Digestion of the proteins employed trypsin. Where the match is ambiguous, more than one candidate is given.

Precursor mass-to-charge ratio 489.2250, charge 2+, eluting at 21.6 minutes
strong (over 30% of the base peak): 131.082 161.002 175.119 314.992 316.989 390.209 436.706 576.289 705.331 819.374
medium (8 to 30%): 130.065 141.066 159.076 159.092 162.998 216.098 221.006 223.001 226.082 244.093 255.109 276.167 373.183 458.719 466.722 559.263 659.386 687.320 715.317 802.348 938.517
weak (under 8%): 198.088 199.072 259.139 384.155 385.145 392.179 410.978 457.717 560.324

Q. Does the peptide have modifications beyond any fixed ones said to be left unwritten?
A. No, none.

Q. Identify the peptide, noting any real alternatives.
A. {"GTNEWNTR": "99%"}

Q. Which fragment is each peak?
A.
576.289	y_4+
390.209	y_3+
819.374	y_6+
705.331	y_5+
175.119	y_1+
131.082	a_2+
141.066	b_2-H2O+
276.167	y_2+
159.076	b_2+
802.348	y_6-NH3+
373.183	y_3-NH3+
216.098	int TN
159.092	W immonium
244.093	int NE
226.082	int NE-H2O
687.320	y_5-H2O+
255.109	b_3-H2O+
559.263	y_4-NH3+
259.139	y_2-NH3+
198.088	int TN-H2O
384.155	b_4-H2O+

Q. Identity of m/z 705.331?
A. That's y_5+ at m/z 705.331, in other words the last 5 residues (EWNTR), charge 1+.

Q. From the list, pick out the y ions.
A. y1, y2, y3, y4, y5 and y6.

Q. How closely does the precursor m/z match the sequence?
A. The m/z should be 489.2254 in theory, so the error is -0.8 ppm.

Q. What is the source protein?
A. Scinderin isoform 2 (PTSG_03254, F2U4N4, Salpingoeca rosetta), residues 535 to 542; it is shared, with other genes numbering 1.